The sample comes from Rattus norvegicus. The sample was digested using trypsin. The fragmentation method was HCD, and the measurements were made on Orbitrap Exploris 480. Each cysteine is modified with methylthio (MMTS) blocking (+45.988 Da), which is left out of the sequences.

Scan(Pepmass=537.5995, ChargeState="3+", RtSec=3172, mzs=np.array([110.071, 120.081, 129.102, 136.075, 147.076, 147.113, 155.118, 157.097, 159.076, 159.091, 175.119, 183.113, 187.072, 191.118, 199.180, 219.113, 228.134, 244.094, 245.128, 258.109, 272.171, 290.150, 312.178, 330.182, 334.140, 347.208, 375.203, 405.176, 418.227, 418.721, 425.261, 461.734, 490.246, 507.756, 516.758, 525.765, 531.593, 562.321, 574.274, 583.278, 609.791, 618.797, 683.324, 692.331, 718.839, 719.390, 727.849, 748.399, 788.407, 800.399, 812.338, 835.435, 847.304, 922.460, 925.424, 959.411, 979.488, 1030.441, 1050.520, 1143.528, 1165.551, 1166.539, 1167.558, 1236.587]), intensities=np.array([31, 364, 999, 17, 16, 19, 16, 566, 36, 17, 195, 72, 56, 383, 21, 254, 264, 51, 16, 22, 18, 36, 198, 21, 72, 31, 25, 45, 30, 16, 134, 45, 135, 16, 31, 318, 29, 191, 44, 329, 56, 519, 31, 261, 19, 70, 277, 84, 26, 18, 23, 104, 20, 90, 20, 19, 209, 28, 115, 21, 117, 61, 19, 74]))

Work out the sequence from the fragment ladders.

Neutral precursor mass: 1609.777 Da, from m/z 537.5995 at charge 3+.

y series, reading in from the C-terminus, initial value water plus a proton (19.018):
y1 175.119: +156.101 = R
y2 312.178: +137.059 = H
y3 425.261: +113.083 = L/I
y4 562.321: +137.060 = H
y5 748.399: +186.078 = W
y6 835.435: +87.036 = S
y7 922.460: +87.025 = S
y8 979.488: +57.028 = G
y9 1050.520: +71.032 = A
y10 1165.551: +115.031 = D
y11 1236.587: +71.036 = A
Step from the last y ion to MH+: 374.20 = a stretch of undetermined residues

b-ion ladder, read starting at the N-terminus, from a single proton (1.007):
b 157.097: +156.090 = possibly R, or G + V (order not shown)
b 228.134: +71.037 = A
b 375.203: +147.069 = F

That gives [gap 156.090]AFADAGSSWHLHR; these steps do not settle the rest. Any L could be I.

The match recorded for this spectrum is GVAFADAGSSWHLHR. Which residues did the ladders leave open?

GV accounts for the 156.090 gap (calc. 156.090).
Calculated mass 1609.775 Da; observed 1609.777 Da.

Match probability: 0.99
Peak identities: y1 = 175.119, y2 = 312.178, y3 = 425.261, y4 = 562.321, y5 = 748.399, y6 = 835.435, y7 = 922.460, y7^2+ = 461.734, y8 = 979.488, y8^2+ = 490.246, y9 = 1050.520, y9^2+ = 525.765, y10 = 1165.551, y10^2+ = 583.278, y11 = 1236.587, y11^2+ = 618.797, y12^2+ = 692.331, y13^2+ = 727.849, b2 = 157.097, b3 = 228.134, b4 = 375.203, b14^2+ = 718.839, y9-H2O^2+ = 516.758, y10-H2O^2+ = 574.274, y11-H2O^2+ = 609.791, y12-H2O^2+ = 683.324, a2 = 129.102, a4 = 347.208, precursor-H2O^3+ = 531.593, internal AD-CO = 159.076, internal AD = 187.072, internal AF-CO = 191.118, internal AF = 219.113, internal DAG = 244.094, internal ADA = 258.109, internal AFA = 290.150, internal FAD = 334.140, internal AFAD = 405.176, imm H = 110.071, imm F = 120.081, imm W = 159.091